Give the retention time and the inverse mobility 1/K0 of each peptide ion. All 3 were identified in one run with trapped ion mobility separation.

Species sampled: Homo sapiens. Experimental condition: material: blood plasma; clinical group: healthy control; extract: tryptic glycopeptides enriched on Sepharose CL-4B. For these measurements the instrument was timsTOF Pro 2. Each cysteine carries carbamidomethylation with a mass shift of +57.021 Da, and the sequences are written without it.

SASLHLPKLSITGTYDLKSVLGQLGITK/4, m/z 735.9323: 14.0 min, 1/K0 1.090
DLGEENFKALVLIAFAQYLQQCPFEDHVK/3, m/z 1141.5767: 16.1 min, 1/K0 1.365
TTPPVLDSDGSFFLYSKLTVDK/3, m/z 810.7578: 12.9 min, 1/K0 1.135